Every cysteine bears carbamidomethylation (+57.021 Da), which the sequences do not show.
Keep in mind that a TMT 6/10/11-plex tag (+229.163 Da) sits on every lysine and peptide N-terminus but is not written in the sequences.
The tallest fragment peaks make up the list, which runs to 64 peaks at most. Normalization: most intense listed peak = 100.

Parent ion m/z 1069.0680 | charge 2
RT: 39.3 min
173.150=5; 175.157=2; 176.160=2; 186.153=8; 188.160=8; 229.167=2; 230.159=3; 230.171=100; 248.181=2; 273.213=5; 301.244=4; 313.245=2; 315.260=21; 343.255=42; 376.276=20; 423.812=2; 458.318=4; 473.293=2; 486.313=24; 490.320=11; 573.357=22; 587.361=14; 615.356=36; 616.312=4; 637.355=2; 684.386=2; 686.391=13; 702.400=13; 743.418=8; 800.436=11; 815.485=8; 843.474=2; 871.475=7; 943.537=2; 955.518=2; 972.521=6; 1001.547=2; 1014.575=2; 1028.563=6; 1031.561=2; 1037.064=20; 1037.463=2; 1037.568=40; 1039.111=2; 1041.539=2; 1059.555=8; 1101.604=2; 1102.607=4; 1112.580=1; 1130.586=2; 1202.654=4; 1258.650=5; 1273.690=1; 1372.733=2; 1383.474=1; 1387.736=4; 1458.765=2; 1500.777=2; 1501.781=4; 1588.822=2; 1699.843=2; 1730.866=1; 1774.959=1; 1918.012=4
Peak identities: intact tag 230.17, a1 315.26, b1 343.26, y1 376.28, a2 458.32, y2-NH3 473.29, b2 486.31, y2 490.32, y3-CH4SO 573.36, a3 587.36, b3 615.36, y3 637.36, b4 686.39, b5 743.42, b6 800.44, y5-CH4SO 815.49, a7 843.47, b7 871.48, y6-CH4SO 943.54, b8 972.52, y7-CH4SO 1014.58, a9 1031.56, precursor-CH4SO 2+ 1037.06, precursor-CH4SO 2+ isotope 1037.57, b9-H2O 1041.54, b9 1059.56, b10-H2O 1112.58, b10 1130.59, y9-CH4SO 1202.65, b11 1258.65, y10-CH4SO 1273.69, y12-CH4SO 1387.74, b13 1500.78
Best candidate: LE[+14.0157]EAGGATSAQVE[+14.0157]M[+15.9949]NK, 0.90
Modifications: methylation on E2, methylation on E13 and oxidation on M14
Theoretical neutral mass: 2136.1138 Da
Error: +3.6 ppm
Backbone bonds with an ion: 14 of 15
From protein: Myosin-8 (Myh8, P13542)
Position in protein: 1153-1168
Measured neutral mass: 2136.121 Da
Residues whose order the peaks leave open: V12-E13

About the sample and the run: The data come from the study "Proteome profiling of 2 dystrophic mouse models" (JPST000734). The sample analysed here came from Mus musculus. Recorded for this sample: strain: C57BL/6 background; material: tibialis anterior muscle; health: mixed: healthy and Duchenne muscular dystrophy models; time: 80 weeks of age; multiplexed genotypes: wild type, mdx, mdx52 (3 mice each); fraction: IEF fraction 53. The peptides result from digestion with trypsin. The spectra come from Q Exactive, and fragmentation was by HCD.